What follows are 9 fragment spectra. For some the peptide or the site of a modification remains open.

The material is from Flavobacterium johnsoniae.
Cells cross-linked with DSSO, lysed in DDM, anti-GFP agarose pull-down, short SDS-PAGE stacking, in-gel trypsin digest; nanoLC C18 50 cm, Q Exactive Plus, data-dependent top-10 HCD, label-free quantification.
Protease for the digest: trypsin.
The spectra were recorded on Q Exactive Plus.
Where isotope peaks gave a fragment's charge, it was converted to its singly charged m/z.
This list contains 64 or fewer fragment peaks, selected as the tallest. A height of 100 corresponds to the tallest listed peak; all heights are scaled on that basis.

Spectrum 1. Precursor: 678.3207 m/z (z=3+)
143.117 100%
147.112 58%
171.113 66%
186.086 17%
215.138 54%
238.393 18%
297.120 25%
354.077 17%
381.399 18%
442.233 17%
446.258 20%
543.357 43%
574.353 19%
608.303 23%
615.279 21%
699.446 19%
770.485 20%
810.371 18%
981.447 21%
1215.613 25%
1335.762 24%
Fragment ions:
143.117	a2
147.112	y1
171.113	b2
186.086	internal NA
446.258	y4
574.353	y5
810.371	y14++
981.447	y17++
Sequence: AVENAEDDTEQAWKDLAK (very likely)
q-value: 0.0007; Stretches of unproven order: E3-N4, A5-W13, D15-A17

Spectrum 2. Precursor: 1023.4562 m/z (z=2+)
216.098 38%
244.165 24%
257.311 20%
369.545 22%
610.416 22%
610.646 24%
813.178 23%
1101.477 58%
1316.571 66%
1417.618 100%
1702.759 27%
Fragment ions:
216.098	b2
244.165	y2
1101.477	y10
1316.571	y12
1417.618	y13
Sequence: TNEGGGLTNTSYYNADGSPK (very likely)
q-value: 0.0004; Stretches of unproven order: T1-N2, E3-L7, N9-T10, S11-S18, P19-K20

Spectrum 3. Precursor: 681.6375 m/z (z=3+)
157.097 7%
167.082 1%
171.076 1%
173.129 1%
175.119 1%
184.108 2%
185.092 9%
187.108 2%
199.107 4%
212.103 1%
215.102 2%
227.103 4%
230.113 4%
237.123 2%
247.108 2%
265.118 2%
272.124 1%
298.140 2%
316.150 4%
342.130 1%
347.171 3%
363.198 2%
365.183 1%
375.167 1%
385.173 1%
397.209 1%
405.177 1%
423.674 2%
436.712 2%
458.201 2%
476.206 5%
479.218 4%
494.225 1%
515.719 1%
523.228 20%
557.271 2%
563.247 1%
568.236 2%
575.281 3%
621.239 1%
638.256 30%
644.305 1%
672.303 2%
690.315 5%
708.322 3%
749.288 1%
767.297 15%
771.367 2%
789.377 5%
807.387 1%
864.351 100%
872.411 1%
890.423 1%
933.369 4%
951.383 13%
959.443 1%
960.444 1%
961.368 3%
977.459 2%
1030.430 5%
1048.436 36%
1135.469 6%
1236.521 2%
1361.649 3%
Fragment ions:
157.097	internal SP-CO
167.082	internal SP-H2O
175.119	y1
185.092	internal SP
187.108	internal VD-CO
199.107	internal PE-CO
212.103	b3-H2O
215.102	internal VD
227.103	internal PE
230.113	b3
237.123	internal TY-CO
247.108	internal TY-H2O
265.118	internal TY
272.124	internal SPS
298.140	internal TVD-H2O
316.150	internal TVD
363.198	y3
375.167	b4-H2O
423.674	y7-H2O++
494.225	b5
515.719	y9-H2O++
568.236	y10++
575.281	b6-H2O
638.256	y5
690.315	b7-H2O
708.322	b7
749.288	y6-H2O
767.297	y6
789.377	b8-H2O
807.387	b8
864.351	y7
890.423	b9-H2O
933.369	y8-H2O
951.383	y8
977.459	b10-H2O
1030.430	y9-H2O
1048.436	y9
1135.469	y10
1236.521	y11
Sequence: AGTYTVDVTSPSPENC[+58.0055]TSR (very likely)

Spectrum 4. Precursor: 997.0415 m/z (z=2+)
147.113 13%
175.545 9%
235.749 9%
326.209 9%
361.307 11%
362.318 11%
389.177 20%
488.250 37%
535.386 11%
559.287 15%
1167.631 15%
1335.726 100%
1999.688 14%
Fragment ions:
147.113	y1
488.250	b5
559.287	internal PAGYVA
1167.631	y11
1335.726	y13
Sequence: VPAGYVAPAPIVAQSQPAEK (toss-up)

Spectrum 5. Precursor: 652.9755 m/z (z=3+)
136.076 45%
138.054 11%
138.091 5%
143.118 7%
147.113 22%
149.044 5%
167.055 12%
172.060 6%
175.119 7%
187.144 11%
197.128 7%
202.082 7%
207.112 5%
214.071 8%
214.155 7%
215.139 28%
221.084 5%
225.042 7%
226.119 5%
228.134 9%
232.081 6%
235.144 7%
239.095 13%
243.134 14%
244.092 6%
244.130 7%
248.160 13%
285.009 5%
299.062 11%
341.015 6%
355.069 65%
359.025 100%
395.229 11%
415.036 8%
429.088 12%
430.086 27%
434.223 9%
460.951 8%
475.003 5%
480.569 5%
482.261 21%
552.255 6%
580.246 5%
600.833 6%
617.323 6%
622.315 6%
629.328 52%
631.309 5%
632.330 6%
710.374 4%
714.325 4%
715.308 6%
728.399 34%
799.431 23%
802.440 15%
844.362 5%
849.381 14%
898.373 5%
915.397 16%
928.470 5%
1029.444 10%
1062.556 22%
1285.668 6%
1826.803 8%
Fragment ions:
136.076	imm(Y)
147.113	y1
202.082	b2
248.160	y2
395.229	y3
482.261	y4
552.255	b5
629.328	y5
715.308	b6
728.399	y6
799.431	y7
844.362	b7
898.373	b8-NH3
915.397	b8
928.470	y8
1029.444	b9
Sequence: NSNVHYEANEAVFSFTK (near certain)
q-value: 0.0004; Stretches of unproven order: N1-S2, N3-H5

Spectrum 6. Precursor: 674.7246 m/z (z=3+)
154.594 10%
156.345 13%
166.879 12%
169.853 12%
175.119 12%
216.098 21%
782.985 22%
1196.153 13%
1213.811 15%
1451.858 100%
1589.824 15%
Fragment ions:
216.098	b2
782.985	y14++
1451.858	y13
Sequence: TNLEIPQAQKDLLNALLK (toss-up)

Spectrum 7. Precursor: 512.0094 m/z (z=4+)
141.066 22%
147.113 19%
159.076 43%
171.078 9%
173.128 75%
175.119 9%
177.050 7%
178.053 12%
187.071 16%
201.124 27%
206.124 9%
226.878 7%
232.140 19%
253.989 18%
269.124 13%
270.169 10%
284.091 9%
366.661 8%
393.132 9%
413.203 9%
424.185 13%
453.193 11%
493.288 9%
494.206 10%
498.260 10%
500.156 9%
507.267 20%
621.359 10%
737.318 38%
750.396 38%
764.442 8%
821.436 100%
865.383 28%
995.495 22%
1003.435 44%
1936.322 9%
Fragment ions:
147.113	y1
159.076	a2
187.071	b2
201.124	y2-NH3
269.124	internal NPG
284.091	b3-NH3
498.260	y10++
621.359	y6
750.396	y7
821.436	y8
995.495	y10
Sequence: GENPGEKPAAVSSAESSKTAK (very likely)
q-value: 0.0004; Stretches of unproven order: G1-E2, N3-V11, S16-A20

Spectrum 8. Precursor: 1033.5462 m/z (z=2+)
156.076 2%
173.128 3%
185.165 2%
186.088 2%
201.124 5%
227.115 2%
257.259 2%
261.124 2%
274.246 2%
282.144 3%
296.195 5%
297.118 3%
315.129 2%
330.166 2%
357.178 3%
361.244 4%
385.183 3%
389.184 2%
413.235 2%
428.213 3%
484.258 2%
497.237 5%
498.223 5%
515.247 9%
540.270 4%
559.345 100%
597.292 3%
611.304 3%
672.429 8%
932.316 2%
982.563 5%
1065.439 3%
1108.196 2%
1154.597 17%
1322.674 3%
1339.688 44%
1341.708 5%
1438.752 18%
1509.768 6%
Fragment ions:
173.128	a2
186.088	internal NA
201.124	b2
296.195	b3-H2O
297.118	internal ENA-H2O
315.129	internal ENA
330.166	internal SLE
357.178	internal LEN
361.244	y3
428.213	internal LENA
540.270	b5-NH3
559.345	y5
611.304	b6-NH3
672.429	y6
982.563	y8
1154.597	y10
1322.674	y12-NH3
1339.688	y12
1438.752	y13
Sequence: ISLENAVGQGDYFIPTTLK (near certain)
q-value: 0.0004; Stretches of unproven order: I1-S2, L3-A6, G8-Q9, G10-D11, Y12-F13, P15-T16, T17-K19

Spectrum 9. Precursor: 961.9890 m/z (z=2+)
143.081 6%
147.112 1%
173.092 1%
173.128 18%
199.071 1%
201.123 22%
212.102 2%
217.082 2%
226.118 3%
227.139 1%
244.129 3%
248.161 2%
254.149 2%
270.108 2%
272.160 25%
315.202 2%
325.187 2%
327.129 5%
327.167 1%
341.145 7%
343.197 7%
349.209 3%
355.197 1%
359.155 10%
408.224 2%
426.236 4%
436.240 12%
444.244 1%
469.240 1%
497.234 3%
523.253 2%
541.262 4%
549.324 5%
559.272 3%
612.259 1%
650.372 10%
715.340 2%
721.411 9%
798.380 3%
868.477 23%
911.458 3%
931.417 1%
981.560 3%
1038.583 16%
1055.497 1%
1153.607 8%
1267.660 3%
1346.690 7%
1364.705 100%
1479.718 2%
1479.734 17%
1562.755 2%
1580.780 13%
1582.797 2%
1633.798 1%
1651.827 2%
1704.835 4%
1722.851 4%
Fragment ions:
143.081	internal AA
147.112	y1
173.092	internal AT
173.128	a2
199.071	internal TD-H2O
201.123	b2
212.102	internal PN
217.082	internal TD
226.118	internal AAT-H2O
244.129	internal AAT
248.161	y2
254.149	b3-H2O
272.160	b3
315.202	a4
325.187	b4-H2O
327.129	internal DPN
343.197	b4
349.209	y3
359.155	internal AATD
426.236	b5-H2O
436.240	y4
444.244	b5
497.234	internal PNDGI
541.262	b6-H2O
549.324	y5
559.272	b6
650.372	y6
721.411	y7
868.477	y8
911.458	y18++
981.560	y9
1038.583	y10
1055.497	b11
1153.607	y11
1267.660	y12
1346.690	y13-H2O
1364.705	y13
1479.734	y14
1562.755	y15-H2O
1580.780	y15
1633.798	y16-H2O
1651.827	y16
1704.835	y17-H2O
1722.851	y17
Sequence: TVAATDPNDGIFATISTTK (near certain)
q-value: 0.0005; Stretches of unproven order: none